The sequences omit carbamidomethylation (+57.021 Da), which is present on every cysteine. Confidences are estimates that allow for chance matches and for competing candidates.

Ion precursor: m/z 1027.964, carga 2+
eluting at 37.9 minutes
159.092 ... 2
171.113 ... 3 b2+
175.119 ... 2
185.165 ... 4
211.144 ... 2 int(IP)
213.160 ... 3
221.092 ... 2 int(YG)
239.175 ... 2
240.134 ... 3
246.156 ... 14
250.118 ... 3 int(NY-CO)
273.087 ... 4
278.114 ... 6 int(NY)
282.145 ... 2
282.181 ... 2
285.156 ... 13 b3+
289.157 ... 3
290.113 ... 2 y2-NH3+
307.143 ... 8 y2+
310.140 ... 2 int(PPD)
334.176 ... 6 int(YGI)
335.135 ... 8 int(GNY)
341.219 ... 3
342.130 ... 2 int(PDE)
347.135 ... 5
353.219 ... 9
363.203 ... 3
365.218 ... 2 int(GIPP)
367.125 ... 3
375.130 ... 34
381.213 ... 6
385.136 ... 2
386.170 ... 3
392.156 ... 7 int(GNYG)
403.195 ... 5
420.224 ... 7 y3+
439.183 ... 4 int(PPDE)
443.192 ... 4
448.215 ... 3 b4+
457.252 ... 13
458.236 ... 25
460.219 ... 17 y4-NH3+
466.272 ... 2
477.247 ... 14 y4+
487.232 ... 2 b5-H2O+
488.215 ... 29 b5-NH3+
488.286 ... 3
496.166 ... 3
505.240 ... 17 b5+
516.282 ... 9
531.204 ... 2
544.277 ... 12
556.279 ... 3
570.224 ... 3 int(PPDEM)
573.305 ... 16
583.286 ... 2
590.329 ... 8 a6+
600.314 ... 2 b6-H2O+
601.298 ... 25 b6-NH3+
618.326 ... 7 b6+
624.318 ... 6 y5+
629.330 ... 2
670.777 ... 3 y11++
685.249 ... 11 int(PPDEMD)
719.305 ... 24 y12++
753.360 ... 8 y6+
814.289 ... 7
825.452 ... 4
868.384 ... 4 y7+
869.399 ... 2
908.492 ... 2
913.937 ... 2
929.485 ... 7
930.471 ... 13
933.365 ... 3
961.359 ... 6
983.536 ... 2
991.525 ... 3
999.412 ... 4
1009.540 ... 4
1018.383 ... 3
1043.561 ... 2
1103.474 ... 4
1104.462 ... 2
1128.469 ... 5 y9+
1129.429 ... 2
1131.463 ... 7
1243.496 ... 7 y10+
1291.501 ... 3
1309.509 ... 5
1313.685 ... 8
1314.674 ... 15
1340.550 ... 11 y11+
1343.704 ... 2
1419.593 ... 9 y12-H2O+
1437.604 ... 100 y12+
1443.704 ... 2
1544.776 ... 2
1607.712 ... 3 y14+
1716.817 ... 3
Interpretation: IGNYGIPPDEMDEFGLCK
Conf.: high
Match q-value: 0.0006 | Protein match: Multifunctional protein CAD (CAD, P27708) | Position in protein: 57-74 | Neutral mass: 2053.913 Da

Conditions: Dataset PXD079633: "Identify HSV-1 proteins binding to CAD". Species: Homo sapiens. The sample: strain: HEK293T; material: cell lysate; genotype: overexpression of Flag-tagged CAD; treatment: HSV-1 infection. Proteins were digested with trypsin. Mass spectrometer: Q Exactive. Fragmentation method: HCD.